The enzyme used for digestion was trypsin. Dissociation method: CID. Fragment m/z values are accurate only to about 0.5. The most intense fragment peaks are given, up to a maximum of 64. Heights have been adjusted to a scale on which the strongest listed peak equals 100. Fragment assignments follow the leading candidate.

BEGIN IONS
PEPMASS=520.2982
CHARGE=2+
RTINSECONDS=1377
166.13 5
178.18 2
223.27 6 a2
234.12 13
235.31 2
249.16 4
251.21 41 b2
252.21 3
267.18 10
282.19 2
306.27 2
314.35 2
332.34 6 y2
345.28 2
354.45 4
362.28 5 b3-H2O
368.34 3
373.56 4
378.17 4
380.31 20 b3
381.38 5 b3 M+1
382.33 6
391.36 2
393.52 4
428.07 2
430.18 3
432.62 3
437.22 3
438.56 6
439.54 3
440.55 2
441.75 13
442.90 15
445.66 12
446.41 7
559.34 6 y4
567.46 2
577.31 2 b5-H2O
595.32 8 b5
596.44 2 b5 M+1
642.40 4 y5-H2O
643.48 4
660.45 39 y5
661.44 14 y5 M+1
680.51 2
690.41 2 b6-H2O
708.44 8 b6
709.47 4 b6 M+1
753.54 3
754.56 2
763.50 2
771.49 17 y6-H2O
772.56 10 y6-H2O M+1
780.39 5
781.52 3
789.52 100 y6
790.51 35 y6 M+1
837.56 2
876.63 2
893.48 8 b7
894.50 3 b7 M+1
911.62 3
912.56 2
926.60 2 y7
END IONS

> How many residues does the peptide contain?
8 amino acid residues.

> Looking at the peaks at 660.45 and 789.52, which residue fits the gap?
The gap is 129.07, which matches glutamate (E), residue mass 129.04.

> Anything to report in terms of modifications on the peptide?
Yes, the peptide bears carbamidomethylation on K7.

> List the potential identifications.
IHETNLK[Carbamidomethyl]K
Match probability: 90%